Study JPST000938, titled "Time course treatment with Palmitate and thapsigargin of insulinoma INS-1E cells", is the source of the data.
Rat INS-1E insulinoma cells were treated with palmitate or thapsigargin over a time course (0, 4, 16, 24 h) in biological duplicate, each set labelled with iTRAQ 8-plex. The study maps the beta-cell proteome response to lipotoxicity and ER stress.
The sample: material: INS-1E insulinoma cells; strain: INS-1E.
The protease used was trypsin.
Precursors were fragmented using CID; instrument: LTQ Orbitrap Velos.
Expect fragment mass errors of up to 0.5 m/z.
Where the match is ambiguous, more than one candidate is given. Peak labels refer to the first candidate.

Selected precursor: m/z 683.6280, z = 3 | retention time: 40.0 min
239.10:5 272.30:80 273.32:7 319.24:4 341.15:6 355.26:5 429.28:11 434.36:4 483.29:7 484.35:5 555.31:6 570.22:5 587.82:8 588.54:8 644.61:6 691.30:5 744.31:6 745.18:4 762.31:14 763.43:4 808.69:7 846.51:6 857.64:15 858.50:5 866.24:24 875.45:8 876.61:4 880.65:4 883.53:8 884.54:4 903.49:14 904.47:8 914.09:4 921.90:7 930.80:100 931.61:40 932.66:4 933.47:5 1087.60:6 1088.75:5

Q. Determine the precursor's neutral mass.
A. Computed: 2047.862 Da. Method: (m/z − 1.00728) × 3.

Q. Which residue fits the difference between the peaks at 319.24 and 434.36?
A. Gap 115.12: aspartate (D), residue mass 115.03.

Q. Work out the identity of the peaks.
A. 272.30: y2 +PR | 587.82: y10^2 | 644.61: y11^2 +L | 808.69: y14^2 +QEA | 866.24: y15^2 +D | 930.80: y16^2 +E | 319.24: b2 +(+42.01)-M(+15.99)E | 434.36: b3 +D | 691.30: b5 +QE | 762.31: b6 +A | 875.45: b7 +L | 483.29: y4-17 | 763.43: b6 M+1 | 876.61: b7 M+1

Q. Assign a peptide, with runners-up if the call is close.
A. (+42.01)-M(+15.99)EDQEALGFEHM(+15.99)GLDPR, secure, 99%

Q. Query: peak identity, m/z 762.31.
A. The peak at m/z 762.31 comes from b6, that is, the first 6 residues (MEDQEA), charge 1+.

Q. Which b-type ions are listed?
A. b2, b3, b5, b6 and b7.

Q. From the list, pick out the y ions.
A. y2, y10, y11, y14, y15 and y16.